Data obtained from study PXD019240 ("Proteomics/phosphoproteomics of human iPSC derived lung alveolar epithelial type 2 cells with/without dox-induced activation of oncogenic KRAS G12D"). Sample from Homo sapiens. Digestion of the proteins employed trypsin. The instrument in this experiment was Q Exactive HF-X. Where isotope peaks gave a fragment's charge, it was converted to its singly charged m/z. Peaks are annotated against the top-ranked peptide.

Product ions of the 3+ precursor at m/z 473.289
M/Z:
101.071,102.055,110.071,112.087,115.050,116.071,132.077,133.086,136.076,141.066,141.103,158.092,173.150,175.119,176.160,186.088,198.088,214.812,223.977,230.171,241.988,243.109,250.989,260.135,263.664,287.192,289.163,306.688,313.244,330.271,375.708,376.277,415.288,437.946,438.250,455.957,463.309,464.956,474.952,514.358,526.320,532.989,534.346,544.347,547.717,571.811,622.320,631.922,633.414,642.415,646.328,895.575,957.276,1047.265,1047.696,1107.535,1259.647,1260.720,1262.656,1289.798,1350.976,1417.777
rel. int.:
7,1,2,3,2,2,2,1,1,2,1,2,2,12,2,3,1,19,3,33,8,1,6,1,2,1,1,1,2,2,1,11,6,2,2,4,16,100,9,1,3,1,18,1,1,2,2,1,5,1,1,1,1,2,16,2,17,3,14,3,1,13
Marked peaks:
y1 +K[+229.1629]	376.277
y2 +S	463.309
y3 +A	534.346
y4 +V	633.414
y6 +GK[+229.1629]	1047.696
y9 +GGQ	1289.798
b3 +GAG	186.088
b4 +G	243.109
a2	101.071
a3	158.092
int GK[+229.1629]V	514.358
int QGK[+229.1629]V	642.415
tag ion	230.171
Proposed peptides:
* GAGGQGK[+229.1629]VASK[+229.1629]: firm
Modifications: a TMT 6/10/11-plex tag on K7 and a TMT 6/10/11-plex tag on K11 | Chemical formula: C55[13C]8H110N16[15N]2O18 | Matched intensity: 30% | Cleavages seen: 8 of 10 | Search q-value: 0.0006 | Residues the ladder does not order: G1-A2, G6-K7